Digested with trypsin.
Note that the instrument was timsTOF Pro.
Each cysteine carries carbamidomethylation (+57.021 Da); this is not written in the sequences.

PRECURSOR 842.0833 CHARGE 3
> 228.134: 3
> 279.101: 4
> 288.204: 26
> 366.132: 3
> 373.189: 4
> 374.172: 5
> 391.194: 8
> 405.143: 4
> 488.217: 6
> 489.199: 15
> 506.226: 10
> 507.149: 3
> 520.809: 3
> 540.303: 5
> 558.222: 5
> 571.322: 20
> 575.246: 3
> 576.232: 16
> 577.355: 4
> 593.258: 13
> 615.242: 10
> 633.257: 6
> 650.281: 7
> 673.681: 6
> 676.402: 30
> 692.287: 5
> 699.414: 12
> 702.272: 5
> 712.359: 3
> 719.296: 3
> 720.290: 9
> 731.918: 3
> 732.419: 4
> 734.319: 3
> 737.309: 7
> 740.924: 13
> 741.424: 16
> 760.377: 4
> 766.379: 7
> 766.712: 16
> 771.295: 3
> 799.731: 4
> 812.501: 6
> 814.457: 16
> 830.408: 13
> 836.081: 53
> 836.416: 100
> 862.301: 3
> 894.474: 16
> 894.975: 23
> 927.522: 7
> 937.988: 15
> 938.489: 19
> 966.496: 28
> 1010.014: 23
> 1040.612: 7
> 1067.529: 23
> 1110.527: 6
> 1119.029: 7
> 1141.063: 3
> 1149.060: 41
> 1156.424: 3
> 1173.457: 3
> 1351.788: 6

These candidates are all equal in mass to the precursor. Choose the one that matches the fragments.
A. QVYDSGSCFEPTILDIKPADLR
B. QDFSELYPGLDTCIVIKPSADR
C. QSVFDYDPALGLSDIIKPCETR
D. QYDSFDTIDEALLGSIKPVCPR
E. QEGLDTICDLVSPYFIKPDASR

The answer is A. The b and y ions that match come to 26 for A, 2 for B, 0 for C, 0 for D and 0 for E.

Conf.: high, 99%
Fragment annotation: 836.416: precursor-NH3^3; 836.081: precursor-H2O^3; 1149.060: y20^2; 676.402: y12^2; 966.496: y17^2; 288.204: y2; 894.975: y15^2 isotope; 1010.014: y18^2; 1067.529: y19^2; 571.322: y5; 938.489: y16^2 isotope; 766.712: y20^3 isotope; 814.457: y14^2; 576.232: b5-NH3; 894.474: y15^2; 741.424: y13^2 isotope; 489.199: b4-NH3; 937.988: y16^2; 593.258: b5; 740.924: y13^2; 699.414: y6; 506.226: b4; 720.290: b7-NH3; 391.194: b3; 737.309: b7; 650.281: b6; 927.522: y8; 1119.029: b20^2; 766.379: y20^3; 1040.612: y9; 633.257: b6-NH3; 488.217: b4-H2O; 812.501: y7; 1351.788: y12; 1110.527: b20-NH3^2; 374.172: b3-NH3; 540.303: int(PTILD); 577.355: y10^2; 732.419: y13-NH3^2; 373.189: b3-H2O; 575.246: b5-H2O; 366.132: int(YDS); 228.134: b2; 1173.457: b10; 520.809: y9^2; 1156.424: b10-NH3; 719.296: b7-H2O; 731.918: y13-H2O^2